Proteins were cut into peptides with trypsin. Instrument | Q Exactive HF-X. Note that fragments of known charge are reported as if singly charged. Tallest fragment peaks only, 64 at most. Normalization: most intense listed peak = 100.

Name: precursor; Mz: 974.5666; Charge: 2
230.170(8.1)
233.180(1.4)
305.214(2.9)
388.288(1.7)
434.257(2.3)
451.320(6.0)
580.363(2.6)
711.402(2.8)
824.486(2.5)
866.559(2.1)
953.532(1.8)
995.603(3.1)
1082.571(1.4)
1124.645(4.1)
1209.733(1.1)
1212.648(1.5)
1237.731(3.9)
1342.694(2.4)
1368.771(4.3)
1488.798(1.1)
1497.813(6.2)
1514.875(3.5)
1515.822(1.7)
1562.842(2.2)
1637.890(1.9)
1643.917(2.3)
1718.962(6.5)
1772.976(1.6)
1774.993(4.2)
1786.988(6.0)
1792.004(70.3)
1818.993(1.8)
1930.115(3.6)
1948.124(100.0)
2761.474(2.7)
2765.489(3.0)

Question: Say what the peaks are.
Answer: 451.32 -> y1+ +K[+304.2071]; 580.36 -> y2+ +E; 711.40 -> y3+ +M; 824.49 -> y4+ +L; 953.53 -> y5+ +E; 1082.57 -> y6+ +E; 1514.88 -> y7+ +K[+304.2071]; 434.26 -> b1+ +[+304.2071]-E; 866.56 -> b2+ +K[+304.2071]; 995.60 -> b3+ +E; 1124.65 -> b4+ +E; 1237.73 -> b5+ +L; 1368.77 -> b6+ +M; 1497.81 -> b7+ +E; 1209.73 -> a5+; 1948.12 -> p+; 305.21 -> tag ion

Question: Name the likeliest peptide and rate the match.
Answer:
1) [+304.2071]-EK[+304.2071]EELMEK[+304.2071] (very high, 99%)

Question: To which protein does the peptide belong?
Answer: Moesin (MSN, A0A9F2WEY8), residues 332 to 339.